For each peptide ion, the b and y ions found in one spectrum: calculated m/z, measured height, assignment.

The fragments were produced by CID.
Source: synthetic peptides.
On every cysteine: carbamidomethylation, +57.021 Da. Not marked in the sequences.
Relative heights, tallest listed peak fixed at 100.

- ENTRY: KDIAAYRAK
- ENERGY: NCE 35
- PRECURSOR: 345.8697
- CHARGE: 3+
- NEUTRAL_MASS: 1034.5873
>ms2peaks
* 340.198: 100 "y6++"
* 454.253: 27 "y8++"
* 396.740: 5 "y7++"
* 445.248: 4 "b8++"
* 537.314: 2 "y4+"
* 679.389: 2 "y6+"
* 428.250: 1 "b4+"
* 608.352: 1 "y5+"
//

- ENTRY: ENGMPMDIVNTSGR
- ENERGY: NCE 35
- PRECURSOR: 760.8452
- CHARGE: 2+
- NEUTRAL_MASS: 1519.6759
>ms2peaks
* 1089.536: 100 "y10+"
* 545.271: 21 "y10++"
* 534.263: 14 "y5+"
* 633.331: 14 "y6+"
* 861.442: 9 "y8+"
* 746.416: 7 "y7+"
* 301.114: 6 "b3+"
* 432.155: 6 "b4+"
* 420.220: 4 "y4+"
* 610.792: 3 "y11++"
* 888.359: 3 "b8+"
* 987.427: 3 "b9+"
* 992.483: 3 "y9+"
* 1277.598: 3 "y12+"
* 319.172: 2 "y3+"
* 639.302: 2 "y12++"
* 660.248: 1 "b6+"
* 696.324: 1 "y13++"
* 775.275: 1 "b7+"
* 1202.518: 1 "b11+"
* 1220.576: 1 "y11+"
//

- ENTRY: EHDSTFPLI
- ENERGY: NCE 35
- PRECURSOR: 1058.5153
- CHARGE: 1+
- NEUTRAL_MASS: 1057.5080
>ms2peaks
* 717.284: 100 "b6+"
* 927.421: 38 "b8+"
* 489.307: 9 "y4+"
* 570.215: 6 "b5+"
* 342.239: 4 "y3+"
* 814.337: 4 "b7+"
* 382.136: 3 "b3+"
* 929.473: 3 "y8+"
* 469.168: 2 "b4+"
* 677.387: 1 "y6+"
* 792.414: 1 "y7+"
//

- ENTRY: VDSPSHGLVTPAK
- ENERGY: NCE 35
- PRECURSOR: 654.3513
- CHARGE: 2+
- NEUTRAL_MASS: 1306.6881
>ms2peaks
* 547.304: 100 "y11++"
* 503.788: 19 "y10++"
* 315.203: 10 "y3+"
* 604.817: 10 "y12++"
* 685.424: 10 "y7+"
* 892.452: 8 "b9+"
* 993.500: 8 "b10+"
* 416.250: 7 "y4+"
* 411.745: 6 "y8++"
* 455.261: 5 "y9++"
* 623.278: 5 "b6+"
* 1006.568: 5 "y10+"
* 822.483: 4 "y8+"
* 515.319: 3 "y5+"
* 793.384: 3 "b8+"
* 909.515: 3 "y9+"
* 1161.590: 3 "b12+"
* 628.403: 2 "y6+"
* 1093.600: 2 "y11+"
* 446.730: 1 "b9++"
* 486.219: 1 "b5+"
//

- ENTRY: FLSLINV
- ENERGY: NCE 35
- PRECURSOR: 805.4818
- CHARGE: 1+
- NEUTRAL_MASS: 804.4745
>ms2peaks
* 574.360: 100 "b5+"
* 461.276: 32 "b4+"
* 688.403: 32 "b6+"
* 545.329: 15 "y5+"
* 348.192: 7 "b3+"
* 345.213: 5 "y3+"
* 458.297: 4 "y4+"
* 261.160: 3 "b2+"
* 658.413: 2 "y6+"
//

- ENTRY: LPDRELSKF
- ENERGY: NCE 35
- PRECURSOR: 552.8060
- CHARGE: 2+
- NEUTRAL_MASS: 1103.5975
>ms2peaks
* 470.267: 100 "b8++"
* 894.468: 79 "y7+"
* 724.399: 56 "b6+"
* 811.431: 34 "b7+"
* 381.213: 26 "y3+"
* 211.144: 17 "b2+"
* 294.181: 15 "y2+"
* 447.738: 14 "y7++"
* 939.526: 13 "b8+"
* 494.297: 11 "y4+"
* 611.315: 10 "b5+"
* 406.219: 7 "b7++"
* 496.264: 7 "y8++"
* 166.086: 5 "y1+"
* 362.703: 3 "b6++"
* 390.224: 3 "y6++"
* 482.272: 3 "b4+"
* 779.441: 2 "y6+"
* 306.161: 1 "b5++"
* 623.340: 1 "y5+"
//